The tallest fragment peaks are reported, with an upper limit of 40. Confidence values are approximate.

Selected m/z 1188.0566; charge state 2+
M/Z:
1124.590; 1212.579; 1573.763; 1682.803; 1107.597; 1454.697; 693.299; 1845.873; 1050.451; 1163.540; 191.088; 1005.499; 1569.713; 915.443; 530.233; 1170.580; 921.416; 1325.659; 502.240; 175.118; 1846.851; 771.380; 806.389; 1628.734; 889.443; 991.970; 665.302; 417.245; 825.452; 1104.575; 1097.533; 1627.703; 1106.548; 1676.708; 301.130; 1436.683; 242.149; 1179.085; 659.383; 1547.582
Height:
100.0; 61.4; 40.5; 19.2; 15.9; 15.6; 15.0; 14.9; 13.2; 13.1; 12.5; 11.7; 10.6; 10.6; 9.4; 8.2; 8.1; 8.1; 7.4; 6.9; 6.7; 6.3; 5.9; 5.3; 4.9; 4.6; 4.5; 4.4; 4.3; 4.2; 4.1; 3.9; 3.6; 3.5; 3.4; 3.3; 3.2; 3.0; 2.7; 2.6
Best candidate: YASAHYLDELPAEGSPTGHGFR 90%
Elemental formula: C106H151N29O34
Theoretical neutral mass: 2374.0978 Da
Precursor error: +0.3 ppm
Intensity explained: 50%
Backbone bonds with an ion: 10 of 21
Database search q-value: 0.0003
Source protein: Fumarate hydratase class I (fumB, A0ABY3Z0A9)
Residues: 245-266
Protein's organism: Streptomyces rimosus
Measured neutral mass: 2374.099 Da
Order not shown by the fragments: Y1-A4, P11-E13, G14-S15, P16-F21
What each peak is:
| m/z | ion |
|---|---|
| 175.12 | y_1 |
| 771.38 | y_7 |
| 915.44 | y_9 |
| 1212.58 | y_12 |
| 1325.66 | y_13 |
| 1454.70 | y_14 |
| 1569.71 | y_15 |
| 1682.80 | y_16 |
| 1845.87 | y_17 |
| 991.97 | y_18(2+) |
| 530.23 | b_5 |
| 693.30 | b_6 |
| 806.39 | b_7 |
| 921.42 | b_8 |
| 1050.45 | b_9 |
| 1163.54 | b_10 |
| 1436.68 | y_14-H2O |
| 502.24 | a_5 |
| 665.30 | a_6 |
| 301.13 | HY internal |

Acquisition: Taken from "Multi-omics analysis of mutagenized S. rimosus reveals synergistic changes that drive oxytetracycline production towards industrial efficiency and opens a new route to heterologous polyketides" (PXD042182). Taxonomy: Streptomyces rimosus subsp. rimosus. Sample conditions: material: cells. Proteins were subjected to digestion with trypsin. Source instrument: Q Exactive HF. Fragments with a clear isotope pattern were recalculated as singly charged ions.